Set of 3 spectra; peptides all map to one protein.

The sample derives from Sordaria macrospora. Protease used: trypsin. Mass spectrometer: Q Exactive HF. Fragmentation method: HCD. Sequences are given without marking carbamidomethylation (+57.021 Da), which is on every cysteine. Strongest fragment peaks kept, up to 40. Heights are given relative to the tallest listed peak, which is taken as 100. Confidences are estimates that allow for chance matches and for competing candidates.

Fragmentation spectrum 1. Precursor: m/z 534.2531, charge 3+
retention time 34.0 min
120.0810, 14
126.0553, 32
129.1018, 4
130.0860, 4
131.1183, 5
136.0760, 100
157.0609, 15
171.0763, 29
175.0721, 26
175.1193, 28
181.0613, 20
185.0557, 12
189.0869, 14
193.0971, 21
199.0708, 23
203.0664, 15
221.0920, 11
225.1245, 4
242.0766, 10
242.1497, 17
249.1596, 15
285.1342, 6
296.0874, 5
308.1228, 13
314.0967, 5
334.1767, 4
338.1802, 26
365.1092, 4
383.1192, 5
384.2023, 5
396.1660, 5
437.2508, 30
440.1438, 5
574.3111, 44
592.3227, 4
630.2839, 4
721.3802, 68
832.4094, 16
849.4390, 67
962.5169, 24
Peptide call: ESDSGYIQFHVYR (prob. 0.99)
Ions assigned: 120.08: immonium F, 136.08: immonium Y, 175.07: SD-CO internal, 175.12: y(1), 185.06: SD-H2O internal, 189.09: a(2), 193.10: GY-CO internal, 199.07: b(2)-H2O, 203.07: SD internal, 221.09: GY internal, 242.15: IQ internal, 285.13: FH internal, 308.12: SGY internal, 314.10: b(3)-H2O, 334.18: GYI internal, 338.18: y(2), 384.20: FHV internal, 437.25: y(3), 574.31: y(4), 721.38: y(5), 832.41: y(6)-NH3, 849.44: y(6), 962.52: y(7)

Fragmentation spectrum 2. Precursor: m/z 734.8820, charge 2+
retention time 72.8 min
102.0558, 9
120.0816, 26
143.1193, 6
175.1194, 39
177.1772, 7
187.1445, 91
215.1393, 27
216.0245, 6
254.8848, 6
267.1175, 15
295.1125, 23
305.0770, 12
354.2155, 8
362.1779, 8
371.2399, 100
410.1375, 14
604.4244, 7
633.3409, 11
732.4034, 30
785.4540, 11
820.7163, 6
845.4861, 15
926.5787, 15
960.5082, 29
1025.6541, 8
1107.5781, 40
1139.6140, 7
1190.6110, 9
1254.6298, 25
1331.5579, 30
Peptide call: TLM[Oxidation]FDIVFDPVR (prob. 0.99)
Ions assigned: 120.08: immonium F, 175.12: y(1), 187.14: a(2), 215.14: b(2), 267.12: M[Oxidation]F-CO internal, 295.11: M[Oxidation]F internal, 354.22: y(3)-NH3, 362.18: b(3), 371.24: y(3), 410.14: M[Oxidation]FD internal, 633.34: y(5), 732.40: y(6), 845.49: y(7), 960.51: y(8), 1107.58: y(9), 1254.63: y(10)

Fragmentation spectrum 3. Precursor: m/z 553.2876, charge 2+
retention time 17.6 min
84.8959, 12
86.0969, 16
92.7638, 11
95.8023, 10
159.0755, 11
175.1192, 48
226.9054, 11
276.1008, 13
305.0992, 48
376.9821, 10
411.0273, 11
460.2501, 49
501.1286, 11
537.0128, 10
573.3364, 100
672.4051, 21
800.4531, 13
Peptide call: TGM[Oxidation]QVIVADR (prob. 0.99)
Ions assigned: 86.10: immonium L/I, 159.08: b(2), 175.12: y(1), 276.10: M[Oxidation]Q internal, 460.25: y(4), 573.34: y(5), 672.41: y(6), 800.45: y(7)

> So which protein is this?
Presequence protease, mitochondrial (SMACR_03974, A0A8S9A2H5).

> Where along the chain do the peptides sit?
TGMQVIVADR (30-39), TLMFDIVFDPVR (655-666), ESDSGYIQFHVYR (865-877).

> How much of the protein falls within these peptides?
Of 1065 residues, they cover 35 (3%).